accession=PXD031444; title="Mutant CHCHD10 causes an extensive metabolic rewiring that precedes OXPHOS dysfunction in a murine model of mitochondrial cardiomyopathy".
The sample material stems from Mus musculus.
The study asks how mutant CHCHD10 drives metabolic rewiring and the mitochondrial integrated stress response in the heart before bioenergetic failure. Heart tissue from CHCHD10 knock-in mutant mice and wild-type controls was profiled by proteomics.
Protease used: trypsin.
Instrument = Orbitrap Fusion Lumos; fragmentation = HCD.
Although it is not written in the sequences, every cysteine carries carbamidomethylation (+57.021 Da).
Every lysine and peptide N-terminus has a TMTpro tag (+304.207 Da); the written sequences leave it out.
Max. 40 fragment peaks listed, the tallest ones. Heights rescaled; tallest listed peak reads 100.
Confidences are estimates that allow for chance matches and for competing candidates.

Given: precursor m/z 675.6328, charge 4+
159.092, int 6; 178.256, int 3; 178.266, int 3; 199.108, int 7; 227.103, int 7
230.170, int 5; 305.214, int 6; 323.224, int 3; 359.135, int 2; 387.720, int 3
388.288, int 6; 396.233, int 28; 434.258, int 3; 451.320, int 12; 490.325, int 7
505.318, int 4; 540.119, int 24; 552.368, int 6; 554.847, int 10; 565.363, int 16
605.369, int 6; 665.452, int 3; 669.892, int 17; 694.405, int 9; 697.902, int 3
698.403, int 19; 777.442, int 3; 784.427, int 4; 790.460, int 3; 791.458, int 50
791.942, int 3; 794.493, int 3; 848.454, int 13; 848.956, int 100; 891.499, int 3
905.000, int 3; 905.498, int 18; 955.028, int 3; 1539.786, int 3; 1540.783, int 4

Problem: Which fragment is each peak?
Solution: immonium W at 159.092 | internal PE-CO at 199.108 | internal PE at 227.103 | whole tag at 305.214 | internal GWD at 359.135 | y4-NH3(2+) at 387.720 | y4(2+) at 396.233 | b1 at 434.258 | y1 at 451.320 | b3(2+) at 490.325 | b4(2+) at 554.847 | y2 at 565.363 | b5(2+) at 605.369 | b6(2+) at 669.892 | y3 at 694.405 | b7(2+) at 698.403 | y4 at 791.458 | b9(2+) at 848.956 | b10(2+) at 905.498 | b11(2+) at 955.028

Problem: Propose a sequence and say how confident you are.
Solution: ELKETEGWDIVPENK (high, 99%)

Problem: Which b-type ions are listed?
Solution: b1, b3, b4, b5, b6, b7, b9, b10 and b11.

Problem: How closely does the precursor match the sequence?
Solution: Theory gives m/z 675.6323; the error is then +0.8 ppm.